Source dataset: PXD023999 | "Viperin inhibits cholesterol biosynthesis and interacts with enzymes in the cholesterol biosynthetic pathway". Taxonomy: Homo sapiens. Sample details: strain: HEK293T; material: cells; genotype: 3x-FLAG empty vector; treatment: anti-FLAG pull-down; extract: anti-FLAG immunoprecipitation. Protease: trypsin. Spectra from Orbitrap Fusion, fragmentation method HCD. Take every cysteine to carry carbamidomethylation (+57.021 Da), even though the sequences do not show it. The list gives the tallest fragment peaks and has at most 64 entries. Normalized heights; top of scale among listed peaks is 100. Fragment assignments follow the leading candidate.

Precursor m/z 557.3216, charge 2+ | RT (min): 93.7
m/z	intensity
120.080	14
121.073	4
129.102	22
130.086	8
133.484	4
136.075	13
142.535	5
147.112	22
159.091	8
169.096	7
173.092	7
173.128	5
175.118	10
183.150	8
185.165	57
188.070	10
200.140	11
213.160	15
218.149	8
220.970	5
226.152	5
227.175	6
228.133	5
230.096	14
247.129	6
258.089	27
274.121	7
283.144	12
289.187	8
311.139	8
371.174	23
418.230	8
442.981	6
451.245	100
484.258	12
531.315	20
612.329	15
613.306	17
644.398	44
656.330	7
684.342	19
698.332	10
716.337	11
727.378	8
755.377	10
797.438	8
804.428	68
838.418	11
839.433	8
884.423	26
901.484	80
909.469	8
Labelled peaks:
147.112  y1 +K
218.149  y2 +A
289.187  y3 +A
418.230  y4 +E
531.315  y5 +L
644.398  y6 +I
804.428  y7 +C
901.484  y8 +P
451.245  y8^2+
213.160  b2 +LV
129.102  y1-H2O
130.086  y1-NH3
200.140  y2-H2O
185.165  a2
227.175  internal IL
230.096  internal PC-CO
258.089  internal PC
274.121  internal CI
371.174  internal PCI
484.258  internal PCIL
613.306  internal PCILE
684.342  internal PCILEA
Candidate: LVPCILEAAK, 0.99
Elemental formula: C50H88N12O14S
Calculated mass: 1112.6264 Da
Intensity explained: 69%
Cleavages seen: 8 of 9
Taxon: Homo sapiens
Precursor neutral mass: 1112.629 Da
Order not shown by the fragments: L1-V2